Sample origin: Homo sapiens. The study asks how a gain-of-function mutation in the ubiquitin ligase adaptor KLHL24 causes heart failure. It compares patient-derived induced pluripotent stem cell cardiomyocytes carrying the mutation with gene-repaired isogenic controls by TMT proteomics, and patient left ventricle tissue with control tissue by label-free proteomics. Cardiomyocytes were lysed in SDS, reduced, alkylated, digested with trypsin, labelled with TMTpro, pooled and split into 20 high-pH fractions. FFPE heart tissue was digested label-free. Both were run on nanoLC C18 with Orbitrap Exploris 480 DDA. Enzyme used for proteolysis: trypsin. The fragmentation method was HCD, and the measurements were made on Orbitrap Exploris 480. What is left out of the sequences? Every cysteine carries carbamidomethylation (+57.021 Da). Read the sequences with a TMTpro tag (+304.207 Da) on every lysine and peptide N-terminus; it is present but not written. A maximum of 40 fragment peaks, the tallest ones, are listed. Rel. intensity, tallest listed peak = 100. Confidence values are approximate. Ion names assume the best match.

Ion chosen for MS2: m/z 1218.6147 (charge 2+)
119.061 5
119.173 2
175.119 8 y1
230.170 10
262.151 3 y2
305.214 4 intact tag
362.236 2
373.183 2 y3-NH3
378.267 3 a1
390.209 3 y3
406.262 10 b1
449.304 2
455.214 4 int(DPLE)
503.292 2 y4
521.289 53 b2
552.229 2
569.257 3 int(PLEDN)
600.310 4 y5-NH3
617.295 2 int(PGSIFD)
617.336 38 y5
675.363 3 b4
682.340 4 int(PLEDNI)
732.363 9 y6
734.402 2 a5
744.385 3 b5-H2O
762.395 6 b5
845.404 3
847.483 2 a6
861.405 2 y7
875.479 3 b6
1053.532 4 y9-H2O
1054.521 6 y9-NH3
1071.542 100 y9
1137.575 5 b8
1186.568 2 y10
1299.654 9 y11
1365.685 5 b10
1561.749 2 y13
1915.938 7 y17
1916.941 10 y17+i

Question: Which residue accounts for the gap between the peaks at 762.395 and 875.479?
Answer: The two peaks differ by 113.084; this matches leucine or isoleucine (L/I), residue mass 113.084.

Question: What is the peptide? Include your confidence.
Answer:
#1 TDPGSIFDLDPLEDNIQSR 99%

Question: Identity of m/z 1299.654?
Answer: Ion: y11. m/z: 1299.654. Corresponds to the last 11 residues (LDPLEDNIQSR), charge 1+.

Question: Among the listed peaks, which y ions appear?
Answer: y1, y2, y3, y4, y5, y6, y7, y9, y10, y11, y13 and y17.

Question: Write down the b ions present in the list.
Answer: b1, b2, b4, b5, b6, b8 and b10.